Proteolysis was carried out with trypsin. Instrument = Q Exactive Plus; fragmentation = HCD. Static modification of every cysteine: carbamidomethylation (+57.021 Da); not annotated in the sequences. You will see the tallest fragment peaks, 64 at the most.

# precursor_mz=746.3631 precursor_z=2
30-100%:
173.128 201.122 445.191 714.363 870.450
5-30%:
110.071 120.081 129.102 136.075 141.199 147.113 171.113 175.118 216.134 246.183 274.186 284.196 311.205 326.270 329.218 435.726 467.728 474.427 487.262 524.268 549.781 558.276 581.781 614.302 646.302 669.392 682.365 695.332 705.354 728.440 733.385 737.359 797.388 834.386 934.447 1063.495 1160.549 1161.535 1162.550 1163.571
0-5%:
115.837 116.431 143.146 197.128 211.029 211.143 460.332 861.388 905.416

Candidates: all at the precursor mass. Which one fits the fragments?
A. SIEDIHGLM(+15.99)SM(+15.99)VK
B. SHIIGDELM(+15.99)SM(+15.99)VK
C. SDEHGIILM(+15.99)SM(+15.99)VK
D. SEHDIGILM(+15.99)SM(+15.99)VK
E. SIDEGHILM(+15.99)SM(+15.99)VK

(A)
Matches (b and y ions) = 13 for A, 2 for B, 2 for C, 2 for D and 6 for E.

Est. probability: 99%
Explained peaks: [(147.113, "y_1+ +K"), (246.183, "y_2+ +V"), (797.388, "y_7+"), (934.447, "y_8+ +H"), (467.728, "y_8++"), (524.268, "y_9++ +I"), (1162.550, "y_10+ +D"), (581.781, "y_10++"), (646.302, "y_11++ +E"), (201.122, "b_2+ +SI"), (445.191, "b_4+ +ED"), (558.276, "b_5+ +I"), (695.332, "b_6+ +H"), (129.102, "y_1-H2O+"), (329.218, "y_3-CH4SO+"), (733.385, "y_7-CH4SO+"), (870.450, "y_8-CH4SO+"), (435.726, "y_8-CH4SO++"), (549.781, "y_10-CH4SO++"), (614.302, "y_11-CH4SO++"), (173.128, "a_2+"), (714.363, "parent-CH4SO++"), (737.359, "parent-H2O++"), (171.113, "internal GL"), (110.071, "imm(H)")]